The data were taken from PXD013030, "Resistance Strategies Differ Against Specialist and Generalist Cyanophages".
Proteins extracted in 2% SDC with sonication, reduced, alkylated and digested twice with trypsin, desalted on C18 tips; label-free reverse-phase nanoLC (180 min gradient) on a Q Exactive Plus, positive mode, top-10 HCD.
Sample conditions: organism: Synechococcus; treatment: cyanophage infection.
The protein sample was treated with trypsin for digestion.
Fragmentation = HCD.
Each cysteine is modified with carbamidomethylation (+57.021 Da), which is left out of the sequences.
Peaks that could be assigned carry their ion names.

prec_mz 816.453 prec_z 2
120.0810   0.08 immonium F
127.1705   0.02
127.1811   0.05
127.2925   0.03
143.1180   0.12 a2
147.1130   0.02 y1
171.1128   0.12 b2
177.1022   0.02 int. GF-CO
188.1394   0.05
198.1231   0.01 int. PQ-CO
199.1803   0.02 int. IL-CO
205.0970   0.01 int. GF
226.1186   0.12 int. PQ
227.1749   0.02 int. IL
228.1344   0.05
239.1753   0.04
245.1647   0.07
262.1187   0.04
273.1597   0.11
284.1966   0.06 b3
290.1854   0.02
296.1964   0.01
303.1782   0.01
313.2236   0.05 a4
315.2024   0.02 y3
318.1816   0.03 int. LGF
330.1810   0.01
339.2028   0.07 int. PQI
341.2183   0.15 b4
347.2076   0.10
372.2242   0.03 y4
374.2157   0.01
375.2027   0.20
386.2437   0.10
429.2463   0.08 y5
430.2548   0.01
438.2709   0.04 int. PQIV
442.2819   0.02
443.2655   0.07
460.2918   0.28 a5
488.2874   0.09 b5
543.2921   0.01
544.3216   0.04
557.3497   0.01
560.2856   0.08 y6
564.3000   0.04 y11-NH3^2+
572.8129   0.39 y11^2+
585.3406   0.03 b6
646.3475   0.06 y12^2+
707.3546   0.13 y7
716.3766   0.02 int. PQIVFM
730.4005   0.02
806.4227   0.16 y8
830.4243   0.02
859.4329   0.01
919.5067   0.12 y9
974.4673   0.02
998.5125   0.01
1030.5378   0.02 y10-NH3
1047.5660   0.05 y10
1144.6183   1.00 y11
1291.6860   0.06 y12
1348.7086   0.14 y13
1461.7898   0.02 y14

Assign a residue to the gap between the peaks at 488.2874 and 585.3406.
It works out to 97.0532, which fits proline (P) (residue mass 97.0528).

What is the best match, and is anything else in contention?
  GILGFPQIVFMGGPAK	99%

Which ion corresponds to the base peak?
Ion: y11. m/z: 1144.6183. Corresponds to the last 11 residues (PQIVFMGGPAK), charge 1+.

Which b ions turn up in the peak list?
b2, b3, b4, b5 and b6.

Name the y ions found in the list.
y1, y3, y4, y5, y6, y7, y8, y9, y10, y11, y12, y13 and y14.